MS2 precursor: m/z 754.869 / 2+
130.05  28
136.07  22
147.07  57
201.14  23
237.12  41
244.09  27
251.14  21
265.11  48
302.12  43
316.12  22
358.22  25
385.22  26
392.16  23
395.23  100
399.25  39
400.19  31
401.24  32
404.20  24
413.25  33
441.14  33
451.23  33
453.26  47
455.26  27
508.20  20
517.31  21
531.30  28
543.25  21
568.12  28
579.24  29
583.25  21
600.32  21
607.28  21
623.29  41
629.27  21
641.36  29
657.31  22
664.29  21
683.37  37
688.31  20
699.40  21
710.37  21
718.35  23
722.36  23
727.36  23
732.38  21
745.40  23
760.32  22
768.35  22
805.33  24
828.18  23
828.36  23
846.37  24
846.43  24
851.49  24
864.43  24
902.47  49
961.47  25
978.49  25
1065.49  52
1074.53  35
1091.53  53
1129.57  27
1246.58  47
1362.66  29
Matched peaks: 147.07: y1 +Q, 531.30: y5, 902.47: y9, 265.11: b2 +TY, 508.20: b4 +QD, 607.28: b5 +V, 664.29: b6 +G, 864.43: b8 +SL, 1091.53: b10 +NI, 1362.66: b13 +GDV, 130.05: y1-NH3, 400.19: y4-H2O, 846.37: b8-H2O, 1074.53: b10-NH3, 1246.58: b12-NH3, 237.12: a2, 136.07: imm(Y)
Ranking:
1. TYQDVGSLNIGDVQ	0.99
Mods: none
Formula: C64H101N17O25
Bond coverage: 8 of 13
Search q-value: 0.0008
From protein: B-cell antigen receptor complex-associated protein alpha chain (CD79A, P11912)
Location: 209-222
Protein's organism: Homo sapiens
Measured neutral mass: 1507.723 Da

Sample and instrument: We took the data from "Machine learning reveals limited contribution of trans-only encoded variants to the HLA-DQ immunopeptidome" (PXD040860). Sample from Homo sapiens. Conditions of this sample: run type: fraction series; strain: IHW09031; material: HLA-homozygous B lymphoblastoid cells; medium: RPMI with 15% fetal bovine serum and sodium pyruvate; extract: HLA-DQ-bound peptides (SPVL3 antibody affinity eluate); fraction: RP-HPLC fraction 21. Enzyme field: none; sample not digested. Instrument | TripleTOF 5600.